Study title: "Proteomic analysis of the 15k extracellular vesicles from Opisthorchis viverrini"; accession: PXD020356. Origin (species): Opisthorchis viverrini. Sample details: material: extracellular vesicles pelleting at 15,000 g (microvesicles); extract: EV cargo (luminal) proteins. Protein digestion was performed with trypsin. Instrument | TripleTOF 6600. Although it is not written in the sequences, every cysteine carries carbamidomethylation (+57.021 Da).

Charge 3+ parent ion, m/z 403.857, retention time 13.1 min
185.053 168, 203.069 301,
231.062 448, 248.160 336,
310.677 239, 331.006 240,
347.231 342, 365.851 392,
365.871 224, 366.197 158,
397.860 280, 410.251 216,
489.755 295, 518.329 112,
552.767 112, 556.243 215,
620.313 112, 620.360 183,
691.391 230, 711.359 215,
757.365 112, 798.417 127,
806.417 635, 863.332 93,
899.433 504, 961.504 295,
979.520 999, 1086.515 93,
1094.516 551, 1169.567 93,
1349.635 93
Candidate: DDCKACLVTK
Estimated confidence: 99%
Also possible: none in contention
Elemental formula: C48H84N14O18S2; Monoisotopic mass: 1208.5529 Da; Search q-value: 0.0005; Protein match: UPAR/Ly6 domain-containing protein (X801_06676, A0A1S8WSP4); Taxon: Opisthorchis viverrini; Observed mass: 1208.549 Da
Assigned peaks: a2 (203.069) | b2 (231.062) | y2 (248.160) | y5 2+ (310.677) | y3 (347.231) | p-H2O 3+ (397.860) | y6 (691.391) | b7 (863.332) | y8-H2O (961.504) | y8 (979.520) | y9 (1094.516)